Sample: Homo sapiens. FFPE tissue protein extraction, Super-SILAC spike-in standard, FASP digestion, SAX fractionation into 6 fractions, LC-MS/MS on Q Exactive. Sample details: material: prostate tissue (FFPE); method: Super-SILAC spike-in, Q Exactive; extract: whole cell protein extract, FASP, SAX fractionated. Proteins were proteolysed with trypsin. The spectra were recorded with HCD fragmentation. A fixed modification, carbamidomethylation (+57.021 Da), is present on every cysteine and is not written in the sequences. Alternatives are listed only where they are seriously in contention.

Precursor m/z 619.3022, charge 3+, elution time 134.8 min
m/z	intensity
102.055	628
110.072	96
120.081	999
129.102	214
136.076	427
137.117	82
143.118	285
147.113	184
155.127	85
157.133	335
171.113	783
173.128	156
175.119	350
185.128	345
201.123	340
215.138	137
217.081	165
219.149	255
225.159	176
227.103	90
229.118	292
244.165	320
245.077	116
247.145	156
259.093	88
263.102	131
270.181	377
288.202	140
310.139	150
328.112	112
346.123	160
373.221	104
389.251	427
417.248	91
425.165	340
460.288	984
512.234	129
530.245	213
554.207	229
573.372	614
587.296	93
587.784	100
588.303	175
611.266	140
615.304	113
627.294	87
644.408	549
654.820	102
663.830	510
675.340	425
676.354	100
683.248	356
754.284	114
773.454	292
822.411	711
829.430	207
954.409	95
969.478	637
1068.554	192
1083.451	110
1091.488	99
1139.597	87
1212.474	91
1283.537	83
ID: LASEEPPDDEEALATIR
Est. probability: 99%
Modified residues: none
Theoretical neutral mass: 1854.8847 Da
Bond coverage: 11 of 16
Order not fixed by the main ion series: L1-A2, S3-E5, P7-D9
Explained peaks: 175.12 -> y1+ | 288.20 -> y2+ | 389.25 -> y3+ | 460.29 -> y4+ | 573.37 -> y5+ | 644.41 -> y6+ | 773.45 -> y7+ | 615.30 -> y11++ | 663.83 -> y12++ | 185.13 -> b2+ | 530.25 -> b5+ | 627.29 -> b6+ | 954.41 -> b9+ | 1083.45 -> b10+ | 1283.54 -> b12+ | 654.82 -> y12-H2O++ | 512.23 -> b5-H2O+ | 157.13 -> a2+ | 244.17 -> a3+ | 310.14 -> internal PPD | 328.11 -> internal PDD | 346.12 -> internal SEE | 425.17 -> internal PPDD | 554.21 -> internal PPDDE | 683.25 -> internal PPDDEE | 102.06 -> imm E